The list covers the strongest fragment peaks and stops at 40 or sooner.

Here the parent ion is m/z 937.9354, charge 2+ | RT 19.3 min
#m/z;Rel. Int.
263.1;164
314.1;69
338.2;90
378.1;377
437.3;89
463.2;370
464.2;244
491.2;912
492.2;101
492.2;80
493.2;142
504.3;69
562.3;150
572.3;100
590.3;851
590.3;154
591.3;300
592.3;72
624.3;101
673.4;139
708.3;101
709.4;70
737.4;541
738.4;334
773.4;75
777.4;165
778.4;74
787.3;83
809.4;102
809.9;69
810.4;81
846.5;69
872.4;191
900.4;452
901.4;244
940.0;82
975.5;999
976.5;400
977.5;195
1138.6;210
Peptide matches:
- M[Oxidation]DDIVFYPTPNEVYR (99%)
Elemental formula: C85H123N19O27S
Calculated mass: 1873.8557 Da
Mass error: +0.3 ppm
Matched intensity: 75%
Species: Saccharomyces cerevisiae
Cleavage: one end was not made by the enzyme
Fragment ions: y2 at 338.2, y3 at 437.3, y6 at 777.4, y8 at 975.5, y9 at 1138.6, b2 at 263.1, b3 at 378.1, b4 at 491.2, b5 at 590.3, b6 at 737.4, b7 at 900.4, b5-18 at 572.3, a4 at 463.2, a5 at 562.3, a7 at 872.4, b4 isotope at 492.2, b6 isotope at 738.4, y6 isotope at 778.4, b7 isotope at 901.4, y8 isotope at 976.5

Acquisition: Organism(s): Saccharomyces cerevisiae. Label-free proteomics of vacuoles isolated from wild-type and vps35Δ (retromer-deficient) Saccharomyces cerevisiae BY4741 cells harvested at stationary phase. The aim is to identify retromer cargoes that accumulate on vacuoles when retromer fails and that promote vacuolar membrane curvature linked to lipid droplet degradation. Sample conditions: strain: BY4741; material: isolated vacuoles; genotype: wild type; time: stationary phase. Digested with trypsin. Fragment tolerance: 0.5 m/z.